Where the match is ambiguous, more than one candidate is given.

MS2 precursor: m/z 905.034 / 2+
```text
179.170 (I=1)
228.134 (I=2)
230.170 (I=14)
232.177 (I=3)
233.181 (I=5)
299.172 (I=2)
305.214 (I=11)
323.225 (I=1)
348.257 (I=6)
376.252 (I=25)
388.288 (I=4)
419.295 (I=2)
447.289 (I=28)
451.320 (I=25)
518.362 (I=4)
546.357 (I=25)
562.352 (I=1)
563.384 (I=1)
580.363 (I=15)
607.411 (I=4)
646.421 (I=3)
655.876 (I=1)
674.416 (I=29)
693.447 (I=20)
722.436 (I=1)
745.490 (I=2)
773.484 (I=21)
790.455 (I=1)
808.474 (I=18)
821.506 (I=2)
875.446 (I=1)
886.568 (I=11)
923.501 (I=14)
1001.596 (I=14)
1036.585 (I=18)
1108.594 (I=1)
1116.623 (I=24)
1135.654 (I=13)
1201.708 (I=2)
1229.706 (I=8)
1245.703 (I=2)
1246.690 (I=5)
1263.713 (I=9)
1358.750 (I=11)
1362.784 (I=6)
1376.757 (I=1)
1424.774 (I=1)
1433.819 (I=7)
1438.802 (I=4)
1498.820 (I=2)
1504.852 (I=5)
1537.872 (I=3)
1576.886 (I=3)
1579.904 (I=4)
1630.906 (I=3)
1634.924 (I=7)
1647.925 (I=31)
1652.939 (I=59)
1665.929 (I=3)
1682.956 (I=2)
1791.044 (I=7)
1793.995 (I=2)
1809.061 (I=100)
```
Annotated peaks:
  228.134 int. VQ
  299.172 int. AVQ
  305.214 whole tag
  348.257 a1
  376.252 b1
  419.295 a2
  447.289 b2
  451.320 y1
  518.362 a3
  546.357 b3
  562.352 y2-18
  580.363 y2
  646.421 a4
  674.416 b4
  693.447 y3
  745.490 a5
  773.484 b5
  808.474 y4
  886.568 b6
  923.501 y5
  1001.596 b7
  1036.585 y6
  1116.623 b8
  1135.654 y7
  1201.708 a9
  1229.706 b9
  1245.703 y8-18
  1246.690 y8-17
  1263.713 y8
  1358.750 b10
  1362.784 y9
  1433.819 y10
  1809.061 p
Call: [TMTpro]-AAVQVLDDIEK[TMTpro]
Assignment confidence: 0.99
Modified residues: a TMTpro tag on the N-terminus and a TMTpro tag on K11; Matched intensity: 73%; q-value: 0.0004; Protein match: Methylmalonyl-CoA mutase, mitochondrial (MUT, A0A9F2R2I6); Protein positions: 729-739

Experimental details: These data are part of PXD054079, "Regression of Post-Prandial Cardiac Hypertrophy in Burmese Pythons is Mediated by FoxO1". This sample is of Python bivittatus origin. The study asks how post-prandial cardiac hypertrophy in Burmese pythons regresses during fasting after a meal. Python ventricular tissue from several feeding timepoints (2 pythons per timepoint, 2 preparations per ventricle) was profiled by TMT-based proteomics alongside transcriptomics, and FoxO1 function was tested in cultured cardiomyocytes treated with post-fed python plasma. Sample conditions: material: heart ventricle tissue; mixed: pooled feeding timepoints (TMT multiplex). The peptides come from proteins digested with trypsin. Acquired on Q Exactive HF-X. Processing: isotope clusters collapsed and converted to charge 1; other peaks left as measured.